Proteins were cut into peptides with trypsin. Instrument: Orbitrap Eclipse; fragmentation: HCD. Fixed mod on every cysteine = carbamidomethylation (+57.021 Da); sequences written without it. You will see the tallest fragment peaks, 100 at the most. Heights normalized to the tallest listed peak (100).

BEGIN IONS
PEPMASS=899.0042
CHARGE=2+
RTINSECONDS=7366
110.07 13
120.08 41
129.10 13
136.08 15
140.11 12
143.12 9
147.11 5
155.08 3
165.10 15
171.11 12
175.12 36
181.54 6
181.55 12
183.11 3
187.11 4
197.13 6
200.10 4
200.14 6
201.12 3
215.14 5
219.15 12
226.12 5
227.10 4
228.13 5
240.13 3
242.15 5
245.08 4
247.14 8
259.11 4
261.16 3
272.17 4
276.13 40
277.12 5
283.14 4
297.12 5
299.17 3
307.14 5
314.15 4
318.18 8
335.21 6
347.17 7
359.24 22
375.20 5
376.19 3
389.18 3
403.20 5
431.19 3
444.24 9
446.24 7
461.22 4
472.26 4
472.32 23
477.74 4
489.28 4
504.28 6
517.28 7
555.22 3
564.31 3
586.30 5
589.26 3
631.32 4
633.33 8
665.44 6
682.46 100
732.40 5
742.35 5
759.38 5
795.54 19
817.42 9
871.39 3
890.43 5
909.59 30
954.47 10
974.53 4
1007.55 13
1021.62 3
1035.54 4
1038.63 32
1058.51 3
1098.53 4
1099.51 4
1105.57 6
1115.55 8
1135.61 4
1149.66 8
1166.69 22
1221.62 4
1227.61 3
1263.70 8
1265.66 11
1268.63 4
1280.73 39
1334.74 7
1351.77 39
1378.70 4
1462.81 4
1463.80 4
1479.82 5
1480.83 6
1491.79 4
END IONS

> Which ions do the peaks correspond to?
120.08 [F immonium]; 143.12 [a2]; 171.11 [b2]; 175.12 [y1]; 200.10 [QA internal]; 200.14 [NL-CO internal]; 219.15 [VF-CO internal]; 228.13 [NL internal]; 247.14 [VF internal]; 276.13 [FQ internal]; 314.15 [QAN internal]; 318.18 [b3]; 347.17 [FQA internal]; 359.24 [y2]; 375.20 [VFQ internal]; 446.24 [b4]; 461.22 [FQAN internal]; 472.32 [y3]; 489.28 [a5]; 517.28 [b5]; 631.32 [b6]; 665.44 [y5-NH3]; 682.46 [y5]; 742.35 [b7-NH3]; 759.38 [b7]; 795.54 [y6]; 871.39 [b8-NH3]; 909.59 [y7]; 1038.63 [y8]; 1098.53 [b10-NH3]; 1115.55 [b10]; 1149.66 [y9-NH3]; 1166.69 [y9]; 1263.70 [y10-NH3]; 1280.73 [y10]; 1334.74 [y11-NH3]; 1351.77 [y11]; 1462.81 [y12-NH3]; 1463.80 [y12-NH3 M+1]; 1479.82 [y12]; 1480.83 [y12 M+1]

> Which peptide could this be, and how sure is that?
* AVFQANQENLPILK[Propionyl]R, 90%

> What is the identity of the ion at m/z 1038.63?
Peak at m/z 1038.63, assigned y8: the last 8 residues (ENLPILKR), charge 1+.

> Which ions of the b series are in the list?
b2, b3, b4, b5, b6, b7 and b10.